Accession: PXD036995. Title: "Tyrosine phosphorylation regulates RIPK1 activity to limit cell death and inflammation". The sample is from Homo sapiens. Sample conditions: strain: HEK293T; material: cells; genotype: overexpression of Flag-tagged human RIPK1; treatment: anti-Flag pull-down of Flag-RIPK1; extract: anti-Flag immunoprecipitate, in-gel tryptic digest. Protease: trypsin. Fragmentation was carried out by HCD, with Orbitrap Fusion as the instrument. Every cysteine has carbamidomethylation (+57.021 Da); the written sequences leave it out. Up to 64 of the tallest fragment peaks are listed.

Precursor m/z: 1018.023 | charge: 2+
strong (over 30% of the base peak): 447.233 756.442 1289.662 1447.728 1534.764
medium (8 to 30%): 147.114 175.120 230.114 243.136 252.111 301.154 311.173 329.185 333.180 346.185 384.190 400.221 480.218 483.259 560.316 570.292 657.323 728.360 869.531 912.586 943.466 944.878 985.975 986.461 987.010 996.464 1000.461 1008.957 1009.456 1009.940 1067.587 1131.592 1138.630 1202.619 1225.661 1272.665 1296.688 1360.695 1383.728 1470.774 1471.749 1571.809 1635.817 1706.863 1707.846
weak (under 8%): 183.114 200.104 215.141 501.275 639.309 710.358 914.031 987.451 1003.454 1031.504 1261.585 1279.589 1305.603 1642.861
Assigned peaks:
m/z 756.44: y7
m/z 1289.66: y12
m/z 447.23: y4
m/z 1534.76: y15
m/z 1447.73: y14
m/z 1225.66: y12-CH4SO
m/z 560.32: y5
m/z 1360.70: y13
m/z 1202.62: y11
m/z 1131.59: y10
m/z 1635.82: y16
m/z 346.19: y3
m/z 869.53: y8
m/z 1383.73: y14-CH4SO
m/z 1470.77: y15-CH4SO
m/z 400.22: b4
m/z 311.17: b3-H2O
m/z 301.15: internal-TQA
m/z 175.12: y1
m/z 1571.81: y16-CH4SO
m/z 329.19: b3
m/z 1067.59: y10-CH4SO
m/z 1138.63: y11-CH4SO
m/z 483.26: b5-H2O
m/z 1706.86: y17
m/z 570.29: b6-H2O
m/z 230.11: internal-TQ
m/z 728.36: b8-H2O
m/z 657.32: b7-H2O
m/z 1261.59: b13-H2O
m/z 183.11: b2-H2O
m/z 1642.86: y17-CH4SO
m/z 501.28: b5
m/z 1279.59: b13
m/z 215.14: internal-IT
m/z 200.10: internal-QA
Peptide: VTQATSSASADM(+15.99)LPVITGNR 90%
Chemical formula: C83H143N25O32S
Matched intensity: 70%
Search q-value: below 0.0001
Stretches of unproven order: V1-Q3, D11-M12, P14-V15, G18-N19